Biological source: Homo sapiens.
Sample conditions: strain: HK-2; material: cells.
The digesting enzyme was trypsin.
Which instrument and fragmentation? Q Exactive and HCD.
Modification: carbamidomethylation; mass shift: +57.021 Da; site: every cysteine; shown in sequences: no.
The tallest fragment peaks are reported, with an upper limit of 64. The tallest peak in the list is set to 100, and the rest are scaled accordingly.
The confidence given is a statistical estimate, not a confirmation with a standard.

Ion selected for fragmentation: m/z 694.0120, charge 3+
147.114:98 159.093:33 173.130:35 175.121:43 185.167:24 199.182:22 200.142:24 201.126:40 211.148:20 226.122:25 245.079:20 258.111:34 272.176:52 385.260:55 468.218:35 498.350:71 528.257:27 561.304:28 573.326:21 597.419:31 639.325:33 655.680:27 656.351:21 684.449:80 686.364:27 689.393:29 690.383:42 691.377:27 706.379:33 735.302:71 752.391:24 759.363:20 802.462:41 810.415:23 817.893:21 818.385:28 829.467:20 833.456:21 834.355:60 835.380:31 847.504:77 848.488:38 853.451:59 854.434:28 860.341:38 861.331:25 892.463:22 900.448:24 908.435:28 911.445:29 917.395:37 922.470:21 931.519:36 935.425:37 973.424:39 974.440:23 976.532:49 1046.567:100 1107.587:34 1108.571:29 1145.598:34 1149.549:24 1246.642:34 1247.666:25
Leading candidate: QEEEQSEIMEYSVLLPR, 99%
PTMs: none | Theoretical neutral mass: 2078.9830 Da | Error: +15.0 ppm | Intensity explained: 24% | Backbone bonds with an ion: 10 of 16 | Source protein: Adhesion G-protein coupled receptor G1 (ADGRG1, Q9Y653) | Protein's organism: Homo sapiens | Neutral mass: 2079.014 Da
Peak annotations:
147.114 98 ?
159.093 33 ?
173.130 35 ?
175.121 43 y1
185.167 24 ?
199.182 22 ?
200.142 24 ?
201.126 40 ?
211.148 20 ?
226.122 25 ?
245.079 20 ?
258.111 34 b2
272.176 52 y2
385.260 55 y3
468.218 35 ?
498.350 71 y4
528.257 27 ?
561.304 28 ?
573.326 21 ?
597.419 31 y5
639.325 33 ?
655.680 27 ?
656.351 21 ?
684.449 80 y6
686.364 27 ?
689.393 29 ?
690.383 42 ?
691.377 27 ?
706.379 33 ?
735.302 71 ?
752.391 24 ?
759.363 20 ?
802.462 41 ?
810.415 23 ?
817.893 21 ?
818.385 28 ?
829.467 20 ?
833.456 21 ?
834.355 60 ?
835.380 31 ?
847.504 77 y7
848.488 38 ?
853.451 59 ?
854.434 28 ?
860.341 38 b7
861.331 25 ?
892.463 22 ?
900.448 24 ?
908.435 28 ?
911.445 29 ?
917.395 37 ?
922.470 21 ?
931.519 36 ?
935.425 37 ?
973.424 39 b8
974.440 23 ?
976.532 49 ?
1046.567 100 ?
1107.587 34 y9
1108.571 29 ?
1145.598 34 ?
1149.549 24 ?
1246.642 34 ?
1247.666 25 ?